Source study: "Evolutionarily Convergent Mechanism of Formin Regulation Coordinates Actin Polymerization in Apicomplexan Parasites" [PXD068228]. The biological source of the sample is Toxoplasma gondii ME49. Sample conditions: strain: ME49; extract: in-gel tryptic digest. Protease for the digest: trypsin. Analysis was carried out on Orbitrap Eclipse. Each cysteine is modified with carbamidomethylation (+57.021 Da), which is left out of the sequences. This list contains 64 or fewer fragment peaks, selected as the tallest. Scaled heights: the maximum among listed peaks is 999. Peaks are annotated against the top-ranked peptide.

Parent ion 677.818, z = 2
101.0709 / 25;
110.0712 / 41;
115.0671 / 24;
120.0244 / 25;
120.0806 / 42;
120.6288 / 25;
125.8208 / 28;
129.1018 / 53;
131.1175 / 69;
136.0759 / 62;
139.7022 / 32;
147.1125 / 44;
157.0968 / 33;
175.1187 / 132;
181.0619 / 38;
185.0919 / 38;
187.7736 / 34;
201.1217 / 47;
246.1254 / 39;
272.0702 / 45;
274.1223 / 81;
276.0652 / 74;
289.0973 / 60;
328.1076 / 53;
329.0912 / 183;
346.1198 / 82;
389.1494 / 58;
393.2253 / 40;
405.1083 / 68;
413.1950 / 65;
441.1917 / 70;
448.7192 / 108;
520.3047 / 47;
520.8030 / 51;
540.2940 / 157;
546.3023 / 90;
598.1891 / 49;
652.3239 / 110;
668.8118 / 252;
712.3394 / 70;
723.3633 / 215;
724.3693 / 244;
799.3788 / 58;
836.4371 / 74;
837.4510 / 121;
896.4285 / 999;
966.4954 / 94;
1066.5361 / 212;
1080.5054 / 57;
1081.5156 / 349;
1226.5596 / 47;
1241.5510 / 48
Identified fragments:
| m/z | ion |
|---|---|
| 175.1187 | y1 |
| 540.2940 | y4 |
| 712.3394 | y6 |
| 799.3788 | y7 |
| 896.4285 | y8 |
| 448.7192 | y8^2 |
| 1066.5361 | y10 |
| 1226.5596 | y11 |
| 289.0973 | b2 |
| 346.1198 | b3 |
| 272.0702 | b2-NH3 |
| 328.1076 | b3-H2O |
| 329.0912 | b3-NH3 |
| 441.1917 | b4-H2O |
| 101.0709 | a1 |
| 668.8118 | prec-H2O^2 |
| 157.0968 | int(PS-CO) |
| 185.0919 | int(PS) |
| 120.0806 | imm(F) |
Match: QCGLPSGDAFFR
Confidence in the match: 99%
PTMs: only the fixed ones
Molecular formula: C59H87N17O18S
Theoretical neutral mass: 1353.6136 Da
Matched intensity: 52%
Backbone bonds with an ion: 8 of 11
Protein: Uncharacterized protein (TGME49_232560, S8GK29)
Protein positions: 72-83
Precursor neutral mass: 1353.621 Da
Residues whose order the peaks leave open: G7-D8, A9-F11
Probable second peptide in the scan: LCDEIAVCAFR [z=2] - b2 274.1223, b3 389.1494, y3 393.2253, y5 652.3239, y6 723.3633